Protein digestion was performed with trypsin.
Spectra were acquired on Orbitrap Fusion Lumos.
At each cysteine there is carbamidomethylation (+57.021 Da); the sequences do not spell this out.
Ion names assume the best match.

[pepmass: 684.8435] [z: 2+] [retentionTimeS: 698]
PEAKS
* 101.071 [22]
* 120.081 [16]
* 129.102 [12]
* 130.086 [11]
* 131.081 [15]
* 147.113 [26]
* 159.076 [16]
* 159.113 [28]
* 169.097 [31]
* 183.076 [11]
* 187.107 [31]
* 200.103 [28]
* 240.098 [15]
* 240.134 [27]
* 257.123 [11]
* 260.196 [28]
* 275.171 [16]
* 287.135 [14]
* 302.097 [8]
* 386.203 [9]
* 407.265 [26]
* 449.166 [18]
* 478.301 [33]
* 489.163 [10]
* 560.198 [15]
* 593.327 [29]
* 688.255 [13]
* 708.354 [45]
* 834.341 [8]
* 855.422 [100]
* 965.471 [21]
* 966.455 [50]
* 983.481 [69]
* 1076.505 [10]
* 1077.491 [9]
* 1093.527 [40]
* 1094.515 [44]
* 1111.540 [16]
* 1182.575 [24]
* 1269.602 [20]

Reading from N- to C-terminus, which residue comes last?
K, that is, lysine.

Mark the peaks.
| m/z | ion |
|---|---|
| 147.113 | y1 +K |
| 260.196 | y2 +L |
| 407.265 | y3 +F |
| 478.301 | y4 +A |
| 593.327 | y5 +D |
| 708.354 | y6 +D |
| 855.422 | y7 +F |
| 983.481 | y8 +Q |
| 1111.540 | y9 +Q |
| 1182.575 | y10 +A |
| 1269.602 | y11 +S |
| 187.107 | b2 +VS |
| 386.203 | b4 +AQ |
| 129.102 | y1-H2O |
| 130.086 | y1-NH3 |
| 965.471 | y8-H2O |
| 966.455 | y8-NH3 |
| 1093.527 | y9-H2O |
| 1094.515 | y9-NH3 |
| 169.097 | b2-H2O |
| 240.134 | b3-H2O |
| 159.113 | a2 |
| 131.081 | internal SA-CO |
| 159.076 | internal SA |
| 200.103 | internal AQ |
| 257.123 | internal QQ |
| 287.135 | internal SAQ |
| 302.097 | internal DDA |
| 449.166 | internal FDDA |
| 101.071 | immonium Q |
| 120.081 | immonium F |

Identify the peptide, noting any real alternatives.
VSAQQFDDAFLK
P(correct): 0.99

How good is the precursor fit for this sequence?
Calculation gives m/z 684.8433, hence an error of +0.2 ppm.

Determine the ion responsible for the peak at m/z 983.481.
The peak at m/z 983.481 comes from y8, that is, the last 8 residues (QFDDAFLK), charge 1+.